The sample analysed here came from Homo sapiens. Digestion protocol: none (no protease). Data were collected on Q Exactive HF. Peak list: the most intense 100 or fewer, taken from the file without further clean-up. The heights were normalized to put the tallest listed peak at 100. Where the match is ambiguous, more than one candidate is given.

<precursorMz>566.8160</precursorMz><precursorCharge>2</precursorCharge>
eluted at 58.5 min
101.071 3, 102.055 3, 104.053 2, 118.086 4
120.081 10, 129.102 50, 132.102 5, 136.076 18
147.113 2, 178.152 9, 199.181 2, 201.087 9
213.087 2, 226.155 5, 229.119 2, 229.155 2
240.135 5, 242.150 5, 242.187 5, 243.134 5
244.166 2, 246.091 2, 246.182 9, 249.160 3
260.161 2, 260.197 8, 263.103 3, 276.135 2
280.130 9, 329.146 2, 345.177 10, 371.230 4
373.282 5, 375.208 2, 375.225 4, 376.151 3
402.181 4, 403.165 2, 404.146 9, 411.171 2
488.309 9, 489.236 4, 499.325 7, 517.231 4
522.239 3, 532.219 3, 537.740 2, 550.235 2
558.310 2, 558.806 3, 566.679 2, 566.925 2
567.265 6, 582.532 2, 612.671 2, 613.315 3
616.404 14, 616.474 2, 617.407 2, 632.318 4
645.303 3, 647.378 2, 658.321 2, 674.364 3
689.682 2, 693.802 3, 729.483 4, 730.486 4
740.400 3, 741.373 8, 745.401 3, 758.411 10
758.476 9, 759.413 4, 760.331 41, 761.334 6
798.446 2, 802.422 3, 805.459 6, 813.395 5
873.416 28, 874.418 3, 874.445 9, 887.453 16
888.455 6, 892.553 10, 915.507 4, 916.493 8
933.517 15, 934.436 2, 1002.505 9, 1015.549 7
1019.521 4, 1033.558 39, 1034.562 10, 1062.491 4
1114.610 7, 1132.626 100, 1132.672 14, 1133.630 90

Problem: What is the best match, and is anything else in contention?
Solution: [Gln->pyro-Glu]-QEYLKIEKV 99%

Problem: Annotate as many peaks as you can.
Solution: imm. Q (101.071) | imm. E (102.055) | y1 (118.086) | imm. Y (136.076) | a2 (213.087) | y2-NH3 (229.155) | y2 (246.182) | KIE internal (371.230) | y3 (375.225) | a3 (376.151) | b3 (404.146) | y4 (488.309) | a4 (489.236) | KIEK internal (499.325) | b4 (517.231) | y5 (616.404) | y5 M+1 (617.407) | y6 (729.483) | y6 M+1 (730.486) | b6-H2O (740.400) | b6 (758.411) | b6 M+1 (759.413) | b7 (887.453) | b7 M+1 (888.455) | y7 (892.553) | b8 (1015.549) | parent (1132.626) | parent M+1 (1133.630)

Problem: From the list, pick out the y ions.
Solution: y1, y2, y3, y4, y5, y6 and y7.

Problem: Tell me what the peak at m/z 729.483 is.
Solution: m/z 729.483 represents y6, namely the last 6 residues (LKIEKV), charge 1+.

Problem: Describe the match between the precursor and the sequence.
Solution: The calculated m/z is 566.8161, so the error is -0.1 ppm.